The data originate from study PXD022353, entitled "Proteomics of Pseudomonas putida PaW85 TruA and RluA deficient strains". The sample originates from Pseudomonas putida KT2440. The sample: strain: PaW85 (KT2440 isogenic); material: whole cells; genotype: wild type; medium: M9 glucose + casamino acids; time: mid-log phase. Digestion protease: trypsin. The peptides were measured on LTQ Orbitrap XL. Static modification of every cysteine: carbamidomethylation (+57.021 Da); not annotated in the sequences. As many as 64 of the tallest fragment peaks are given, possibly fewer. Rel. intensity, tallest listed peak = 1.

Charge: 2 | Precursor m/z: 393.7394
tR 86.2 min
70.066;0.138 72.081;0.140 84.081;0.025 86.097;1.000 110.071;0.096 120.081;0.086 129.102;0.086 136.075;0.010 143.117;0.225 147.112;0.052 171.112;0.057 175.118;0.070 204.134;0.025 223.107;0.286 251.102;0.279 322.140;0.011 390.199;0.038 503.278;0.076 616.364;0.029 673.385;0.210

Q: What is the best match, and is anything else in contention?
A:
1. LGILNEK [99%]

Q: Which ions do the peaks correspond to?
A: immonium L/I = 86.097, a2 = 143.117, y6 = 673.385, y1-H2O = 129.102, y4 = 503.278, b2 = 171.112, y1 = 147.112, y3 = 390.199, y5 = 616.364, immonium K-NH3 = 84.081